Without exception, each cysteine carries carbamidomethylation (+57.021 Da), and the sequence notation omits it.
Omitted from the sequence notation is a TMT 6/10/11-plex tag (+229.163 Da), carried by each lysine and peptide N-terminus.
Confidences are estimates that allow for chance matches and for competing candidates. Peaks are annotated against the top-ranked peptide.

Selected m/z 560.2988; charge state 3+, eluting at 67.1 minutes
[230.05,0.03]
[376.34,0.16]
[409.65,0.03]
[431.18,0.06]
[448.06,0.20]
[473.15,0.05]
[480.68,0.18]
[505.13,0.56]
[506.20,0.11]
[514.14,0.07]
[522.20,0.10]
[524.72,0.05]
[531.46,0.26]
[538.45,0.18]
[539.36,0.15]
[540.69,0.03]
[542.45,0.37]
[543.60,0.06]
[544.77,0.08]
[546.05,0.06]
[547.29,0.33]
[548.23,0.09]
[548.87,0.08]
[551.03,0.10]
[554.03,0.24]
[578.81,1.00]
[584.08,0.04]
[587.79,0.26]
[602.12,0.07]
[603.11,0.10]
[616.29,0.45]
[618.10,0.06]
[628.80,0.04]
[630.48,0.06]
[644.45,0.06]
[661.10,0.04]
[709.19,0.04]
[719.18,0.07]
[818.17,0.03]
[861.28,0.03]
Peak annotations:
448.06 → y4
505.13 → y5
618.10 → y6
719.18 → y7
818.17 → y8
409.65 → y8(2+)
602.12 → b3
861.28 → b5
480.68 → b6(2+)
531.46 → b7(2+)
587.79 → b8(2+)
616.29 → b9(2+)
709.19 → b11(2+)
522.20 → b7-18(2+)
578.81 → b8-18(2+)
506.20 → y5 iso1
Candidates:
#1 QLMCVVTLGGESR, probability 99%
Mods: only the fixed ones
Chemical formula: C67[13C]4H124N19[15N]O22S2
Calculated monoisotopic mass: 1677.8745 Da
Precursor mass error: +0.0 ppm
Bond coverage: 7 of 12
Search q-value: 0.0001
Precursor neutral mass: 1677.875 Da
Order not shown by the fragments: Q1-M3, C4-V5, G10-E11, S12-R13

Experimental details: Sample: Mus musculus. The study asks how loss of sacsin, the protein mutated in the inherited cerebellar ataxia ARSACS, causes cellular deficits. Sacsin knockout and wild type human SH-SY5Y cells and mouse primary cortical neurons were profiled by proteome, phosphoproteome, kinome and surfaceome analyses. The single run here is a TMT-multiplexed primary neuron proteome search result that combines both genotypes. Proteins were digested with trypsin. MS/MS fragmentation: CID. The fragment scans are low resolution (about ±0.5 m/z).